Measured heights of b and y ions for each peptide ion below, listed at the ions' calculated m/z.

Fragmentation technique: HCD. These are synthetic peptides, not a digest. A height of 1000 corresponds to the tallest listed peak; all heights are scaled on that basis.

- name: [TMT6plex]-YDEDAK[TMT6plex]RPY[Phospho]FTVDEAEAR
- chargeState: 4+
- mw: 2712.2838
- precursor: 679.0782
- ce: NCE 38
m/z	Intensity	assignment
246.156	1000	y2
713.678	530	b13(3+)
446.236	480	y4
654.661	460	y14(3+)
752.330	450	b4
175.119	350	y1
575.278	350	y5
690.305	290	y6
756.692	270	b14(3+)
508.260	260	b2
675.336	210	b12(3+)
823.386	170	b16(3+)
590.816	150	b6(2+)
780.371	150	b15(3+)
668.867	140	b7(2+)
847.065	130	b17(3+)
1377.572	110	y11
637.303	100	b3
890.421	100	y8
689.290	90	y11(2+)
789.374	90	y7
642.313	80	b11(3+)
693.003	60	y15(3+)
736.017	60	y16(3+)
393.234	50	b1
375.199	40	y3
608.630	40	b10(3+)
767.340	40	y12(2+)
774.360	40	y17(3+)
1037.490	40	y9
1070.014	40	b13(2+)
559.608	30	b9(3+)
630.982	30	y13(3+)
1012.500	30	b12(2+)

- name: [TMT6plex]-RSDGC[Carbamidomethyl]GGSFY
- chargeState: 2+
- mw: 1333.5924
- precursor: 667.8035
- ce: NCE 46
m/z	Intensity	assignment
182.081	1000	y1
588.330	963	b3
460.216	575	b7(2+)
431.706	463	b6(2+)
403.195	400	b5(2+)
386.271	388	b1
645.352	325	b4
862.404	275	b6
919.425	275	b7
329.150	213	y2
473.303	163	b2
503.732	150	b8(2+)
1006.457	150	b8

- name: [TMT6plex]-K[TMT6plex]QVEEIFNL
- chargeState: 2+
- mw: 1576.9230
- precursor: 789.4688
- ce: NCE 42
m/z	Intensity	assignment
536.824	1000	b5(2+)
472.302	500	b4(2+)
593.366	150	b6(2+)
1072.640	100	b5
587.428	80	b1
943.598	70	b4
715.487	60	b2
246.145	40	y2
666.900	30	b7(2+)
814.555	30	b3
723.922	20	b8(2+)
1185.724	20	b6
132.102	10	y1

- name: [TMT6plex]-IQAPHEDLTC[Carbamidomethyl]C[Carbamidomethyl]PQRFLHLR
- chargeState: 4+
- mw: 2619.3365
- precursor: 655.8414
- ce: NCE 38
m/z	Intensity	assignment
542.350	1000	b3
471.313	500	b2
175.119	360	y1
510.769	360	b7(2+)
388.734	280	b5(2+)
922.948	270	y14(2+)
800.914	250	y12(2+)
858.427	250	y13(2+)
343.254	150	b1
453.256	140	b6(2+)
744.372	120	y11(2+)
991.478	90	y15(2+)
639.403	80	b4
567.311	70	b8(2+)
693.848	70	y10(2+)
425.262	60	y3
288.203	50	y2
533.817	50	y8(2+)
538.346	50	y4
661.321	50	y15(3+)
685.414	50	y5
645.984	40	b14(3+)
1040.004	40	y16(2+)
613.832	30	y9(2+)
617.835	30	b9(2+)
695.007	30	b15(3+)
776.462	30	b5
693.672	20	y16(3+)
697.850	20	b10(2+)
778.388	20	b17(3+)
421.261	10	y6(2+)
732.701	10	b16(3+)
777.866	10	b11(2+)
1075.523	10	y17(2+)
1098.548	10	b16(2+)

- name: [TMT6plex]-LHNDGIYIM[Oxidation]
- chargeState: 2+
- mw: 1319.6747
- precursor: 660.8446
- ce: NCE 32
m/z	Intensity	assignment
383.706	1000	b5(2+)
879.489	940	b6
440.248	790	b6(2+)
166.053	690	y1
1042.552	570	b7
766.405	560	b5
279.137	440	y2
709.383	260	b4
521.780	250	b7(2+)
480.313	120	b2
355.195	110	b4(2+)
442.201	110	y3
1155.636	100	b8
594.356	80	b3
343.254	60	b1

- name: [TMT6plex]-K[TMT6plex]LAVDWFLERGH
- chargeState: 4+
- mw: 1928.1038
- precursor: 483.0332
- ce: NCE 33
m/z	Intensity	assignment
493.326	1000	b5(2+)
611.326	290	y5
586.366	220	b6(2+)
498.242	180	y4
386.278	100	b3(2+)
435.812	80	b4(2+)
758.394	80	y6
659.900	50	b7(2+)
306.167	40	y5(2+)
156.077	30	y1
369.199	30	y3
379.701	30	y6(2+)
592.019	30	b11(3+)
213.098	20	y2
350.760	20	b2(2+)
573.012	20	b10(3+)
294.218	10	b1(2+)
472.741	10	y7(2+)
985.645	10	b5

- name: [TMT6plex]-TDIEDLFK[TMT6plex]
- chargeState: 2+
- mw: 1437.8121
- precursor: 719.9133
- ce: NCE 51
m/z	Intensity	assignment
446.245	1000	b2
803.398	290	b5
376.276	240	y1
331.218	170	b1
688.371	120	b4
523.344	100	y2
559.329	100	b3
636.428	40	y3
751.455	10	y4

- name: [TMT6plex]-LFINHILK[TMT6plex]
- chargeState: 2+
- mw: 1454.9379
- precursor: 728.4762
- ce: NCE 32
m/z	Intensity	assignment
376.276	1000	y1
343.254	830	b1
489.360	800	y2
854.509	630	b5
490.323	600	b2
853.546	540	y5
603.407	480	b3
602.444	460	y3
717.450	460	b4
1113.698	400	y7
967.593	380	b6
739.503	350	y4
966.630	320	y6
1080.677	240	b7
557.353	230	y7(2+)
370.255	90	y4(2+)

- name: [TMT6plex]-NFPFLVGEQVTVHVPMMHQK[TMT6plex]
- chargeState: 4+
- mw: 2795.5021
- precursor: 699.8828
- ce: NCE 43
m/z	Intensity	assignment
491.282	1000	b2
735.403	960	b4
1000.527	750	y6
848.487	520	b5
504.334	410	y2
376.276	340	y1
344.213	320	b1
500.767	240	y6(2+)
641.393	230	y3
321.200	130	y3(2+)
947.555	120	b6
588.334	100	b3
772.434	90	y4
1099.595	80	y7
386.720	50	y4(2+)
903.474	50	y5
452.241	40	y5(2+)
550.301	40	y7(2+)
1004.577	40	b7
1133.619	40	b8
1236.654	40	y8
618.831	20	y8(2+)
718.889	20	y10(2+)
832.452	20	y12(2+)
1261.678	20	b9

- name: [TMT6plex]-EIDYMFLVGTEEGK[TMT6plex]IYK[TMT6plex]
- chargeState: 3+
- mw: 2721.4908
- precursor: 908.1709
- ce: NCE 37
m/z	Intensity	assignment
587.324	1000	b3
881.428	640	b5
750.387	580	b4
359.213	540	b1
1028.496	430	b6
376.276	360	y1
539.339	290	y2
1141.580	220	b7
472.297	180	b2
652.423	170	y3
1482.857	130	y9
533.855	110	y5(2+)
741.932	110	y9(2+)
1066.703	100	y5
1240.649	70	b8
1195.745	60	y6
1324.788	60	y7
598.376	50	y6(2+)
1581.925	50	y10
921.542	40	y12(2+)
1036.045	40	b14(2+)
713.421	30	y8(2+)
791.466	30	y10(2+)
848.008	30	y11(2+)
1009.681	30	y4
1297.670	20	b9
1695.009	20	y11
505.344	10	y4(2+)

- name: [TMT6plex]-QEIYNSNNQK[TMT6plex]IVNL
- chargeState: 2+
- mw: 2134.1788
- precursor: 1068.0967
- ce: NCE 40
m/z	Intensity	assignment
487.271	1000	b2
358.229	540	b1
600.355	440	b3
763.419	180	b4
877.462	150	b5
839.452	140	b10(2+)
1078.537	110	b7
1320.638	100	b9
964.494	60	b6
1192.580	60	b8
815.555	40	y5
943.614	30	y6
895.994	20	b11(2+)

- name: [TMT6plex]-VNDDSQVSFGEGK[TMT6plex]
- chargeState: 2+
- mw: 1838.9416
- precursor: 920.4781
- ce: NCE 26
m/z	Intensity	assignment
673.335	1000	b4
558.308	960	b3
433.297	840	y2
329.239	510	b1
853.462	510	y6
619.361	410	y4
1167.621	310	y9
888.426	240	b6
987.494	230	b7
376.276	190	y1
1282.648	190	y10
766.430	180	y5
443.282	170	b2
952.530	150	y7
562.340	100	y3
760.367	90	b5
1407.659	90	b11
1074.526	80	b8
1511.718	60	y12
1080.589	40	y8
1397.675	30	y11
1278.616	20	b10